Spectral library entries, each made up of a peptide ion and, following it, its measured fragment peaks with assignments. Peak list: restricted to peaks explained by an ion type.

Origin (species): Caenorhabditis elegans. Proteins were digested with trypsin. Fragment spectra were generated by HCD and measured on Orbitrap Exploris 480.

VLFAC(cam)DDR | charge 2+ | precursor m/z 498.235
mz:120.080, rel:272, ann:immonium F
mz:133.041, rel:13, ann:immonium C(cam)
mz:175.118, rel:128, ann:y1
mz:185.164, rel:666, ann:a2
mz:191.117, rel:72, ann:int. FA-28
mz:213.159, rel:301, ann:b2
mz:219.112, rel:53, ann:int. FA
mz:233.164, rel:57, ann:int. LF-28
mz:261.158, rel:21, ann:int. LF
mz:283.103, rel:16, ann:y4^2
mz:290.145, rel:176, ann:y2
mz:318.623, rel:13, ann:y5^2
mz:360.225, rel:24, ann:b3
mz:392.157, rel:50, ann:y6^2
mz:405.173, rel:38, ann:y3
mz:448.698, rel:12, ann:y7^2
mz:548.173, rel:14, ann:y4-17
mz:565.201, rel:222, ann:y4
mz:636.237, rel:428, ann:y5
mz:766.283, rel:25, ann:y6-17
mz:783.305, rel:999, ann:y6
mz:896.386, rel:133, ann:y7
Estimated probability: 99%

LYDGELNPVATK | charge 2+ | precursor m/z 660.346
mz:129.102, rel:255, ann:y1-18
mz:136.075, rel:877, ann:immonium Y
mz:147.112, rel:70, ann:y1
mz:169.133, rel:55, ann:int. PV-28
mz:197.128, rel:60, ann:int. PV
mz:230.149, rel:116, ann:y2-18
mz:248.159, rel:93, ann:y2
mz:249.159, rel:999, ann:a2
mz:251.101, rel:45, ann:int. YD-28
mz:277.153, rel:174, ann:b2
mz:279.097, rel:88, ann:int. YD
mz:302.098, rel:76, ann:int. DGE
mz:319.197, rel:131, ann:y3
mz:392.179, rel:99, ann:b3
mz:415.181, rel:48, ann:int. DGEL
mz:515.316, rel:400, ann:y5
mz:629.359, rel:215, ann:y6
mz:742.444, rel:213, ann:y7
mz:871.483, rel:58, ann:y8
mz:928.504, rel:342, ann:y9
mz:1025.521, rel:61, ann:y10-18
mz:1043.531, rel:944, ann:y10
mz:1206.586, rel:171, ann:y11
Estimated probability: 99%

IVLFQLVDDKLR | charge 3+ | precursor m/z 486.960
mz:120.080, rel:492, ann:immonium F
mz:175.118, rel:106, ann:y1
mz:185.164, rel:999, ann:a2
mz:213.158, rel:422, ann:b2
mz:233.164, rel:328, ann:int. LF-28
mz:261.159, rel:120, ann:int. LF
mz:276.134, rel:211, ann:int. FQ
mz:288.200, rel:64, ann:y2
mz:326.241, rel:51, ann:b3
mz:389.217, rel:275, ann:int. LFQ
mz:416.295, rel:127, ann:y3
mz:429.755, rel:61, ann:y7^2
mz:484.777, rel:227, ann:y8-18^2
mz:485.271, rel:277, ann:y8-17^2
mz:493.783, rel:122, ann:y8^2
mz:502.297, rel:68, ann:int. LFQL
mz:531.322, rel:145, ann:y4
mz:567.316, rel:377, ann:y9^2
mz:623.858, rel:273, ann:y10^2
mz:646.347, rel:310, ann:y5
mz:673.390, rel:103, ann:y11^2
mz:745.416, rel:452, ann:y6
mz:858.497, rel:520, ann:y7
mz:986.557, rel:296, ann:y8
mz:1133.618, rel:102, ann:y9
Estimated probability: 99%

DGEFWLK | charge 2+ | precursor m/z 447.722
mz:120.080, rel:195, ann:immonium F
mz:129.102, rel:557, ann:y1-18
mz:130.085, rel:710, ann:y1-17
mz:145.060, rel:196, ann:a2
mz:147.112, rel:999, ann:y1
mz:159.091, rel:165, ann:immonium W
mz:173.055, rel:176, ann:b2
mz:260.195, rel:225, ann:y2
mz:593.343, rel:194, ann:y4
Estimated probability: 95%